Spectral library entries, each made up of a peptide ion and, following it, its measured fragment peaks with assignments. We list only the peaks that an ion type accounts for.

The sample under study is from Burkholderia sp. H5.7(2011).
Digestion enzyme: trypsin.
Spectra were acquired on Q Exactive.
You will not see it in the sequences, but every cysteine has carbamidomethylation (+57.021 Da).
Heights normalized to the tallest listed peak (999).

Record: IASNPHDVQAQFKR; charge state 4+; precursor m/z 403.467
120.081 999 imm(F)
157.134 565 a2
158.092 125 y1-17
175.119 622 y1
185.129 168 b2
303.217 130 y2
350.146 191 int(PHD)
376.868 159 y9(3+)
380.710 111 y6-17(2+)
409.220 315 y10(3+)
450.285 439 y3
496.269 189 y8(2+)
556.288 113 y9-17(2+)
564.801 705 y9(2+)
577.273 103 int(PHDVQ)
578.344 333 y4
604.817 141 y10-17(2+)
613.327 644 y10(2+)
649.386 474 y5
777.439 200 y6
876.508 217 y7
974.501 114 y8-17
991.534 501 y8
Conf.: 99%

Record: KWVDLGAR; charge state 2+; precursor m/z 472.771
72.082 129 imm(V)
84.081 999 imm(K-17)
86.097 233 imm(L/I)
101.108 72 a1
112.088 19 imm(R-17)
158.093 26 y1-17
159.092 119 imm(W)
175.119 121 y1
286.152 42 y3-17
287.189 17 a2
298.155 114 b2-17
303.178 37 y3
315.184 26 b2
399.239 21 y4-17
401.186 19 int(WVD)
414.250 15 b3
416.262 382 y4
464.258 69 precursor-17(2+)
514.264 28 y5-17
529.279 17 b4
531.289 179 y5
630.358 467 y6
816.438 414 y7
Conf.: 99%

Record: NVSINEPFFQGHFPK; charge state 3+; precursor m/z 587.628
129.102 154 y1-18
130.086 34 y1-17
147.113 78 y1
186.123 999 a2
214.119 181 b2
226.154 31 y2-18
244.165 173 y2
283.140 39 b3-18
315.166 126 int(SIN)
342.156 56 int(GHF)
391.232 76 y3
552.783 92 y9(2+)
585.310 93 y5
713.373 41 y6
860.431 122 y7
1104.555 272 y9
Conf.: 99%

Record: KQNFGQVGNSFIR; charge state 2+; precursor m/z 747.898
120.081 343 imm(F)
175.119 999 y1
239.150 731 b2-18
240.132 690 b2-17
257.160 433 b2
271.177 125 y2-17
354.177 296 b3-17
371.205 205 b3
501.248 131 b4-17
518.270 142 b4
675.352 212 y6-18
693.371 857 y6
792.435 483 y7
920.496 121 y8
977.518 587 y9
1124.592 138 y10
1238.630 165 y11
Conf.: 99%

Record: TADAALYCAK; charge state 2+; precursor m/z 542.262
84.081 121 imm(K-17)
86.097 221 imm(L/I)
129.102 181 y1-18
130.087 66 y1-17
136.076 156 imm(Y)
145.097 999 a2
147.113 102 y1
155.081 61 b2-18
159.077 78 int(AD-28)
173.092 514 b2
187.072 123 int(AD)
200.140 35 y2-18
218.150 98 y2
256.165 45 int(AAL)
258.109 179 int(ADA)
270.107 54 b3-18
288.119 296 b3
324.100 45 int(YC)
359.157 59 b4
371.194 82 int(DAAL)
378.181 276 y3
412.186 40 b5-18
437.188 33 int(LYC)
654.330 214 y5
725.366 222 y6
796.402 127 y7
911.429 273 y8
982.466 40 y9
Conf.: 99%